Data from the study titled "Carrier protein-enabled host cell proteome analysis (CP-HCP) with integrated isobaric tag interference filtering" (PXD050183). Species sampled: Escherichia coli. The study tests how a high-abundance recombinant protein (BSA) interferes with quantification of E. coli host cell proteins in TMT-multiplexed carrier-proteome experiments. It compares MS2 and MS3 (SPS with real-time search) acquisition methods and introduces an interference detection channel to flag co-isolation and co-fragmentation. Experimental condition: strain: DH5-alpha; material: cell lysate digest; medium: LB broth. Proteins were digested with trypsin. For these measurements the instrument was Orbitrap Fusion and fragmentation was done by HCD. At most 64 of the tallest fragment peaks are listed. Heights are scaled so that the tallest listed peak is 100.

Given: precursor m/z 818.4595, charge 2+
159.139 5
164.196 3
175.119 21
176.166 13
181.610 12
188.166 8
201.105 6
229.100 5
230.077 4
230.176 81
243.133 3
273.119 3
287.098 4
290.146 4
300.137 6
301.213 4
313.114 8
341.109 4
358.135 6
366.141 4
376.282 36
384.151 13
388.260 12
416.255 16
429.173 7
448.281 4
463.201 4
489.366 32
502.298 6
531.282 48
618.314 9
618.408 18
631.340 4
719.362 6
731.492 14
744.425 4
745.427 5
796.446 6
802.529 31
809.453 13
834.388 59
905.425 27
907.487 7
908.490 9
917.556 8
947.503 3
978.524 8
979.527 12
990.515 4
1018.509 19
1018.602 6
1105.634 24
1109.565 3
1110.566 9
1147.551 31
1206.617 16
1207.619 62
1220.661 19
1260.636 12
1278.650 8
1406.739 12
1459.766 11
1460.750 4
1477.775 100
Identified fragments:
ion	m/z
int(LE)	243.13
y(1)	376.28
a(1)	388.26
b(1)	416.26
y(2)	489.37
b(2)	531.28
b(3)	618.31
y(3)	618.41
b(4)	719.36
y(4)	731.49
y(5)	802.53
precursor-H2O++	809.45
b(5)	834.39
b(6)	905.43
y(6)	917.56
a(7)	990.52
b(7)	1018.51
y(7)	1018.60
y(8)	1105.63
b(8)	1147.55
y(9)	1220.66
b(9)	1260.64
Possible peptides:
  [+229.1629]-WDSTDALELK[+229.1629]	99%
Mods: a TMT 6/10/11-plex tag on the N-terminus and a TMT 6/10/11-plex tag on K10; Chemical formula: C68[13C]8H120N14[15N]2O23; Calculated monoisotopic mass: 1634.8921 Da; Mass error: +7.5 ppm; Protein's organism: Escherichia coli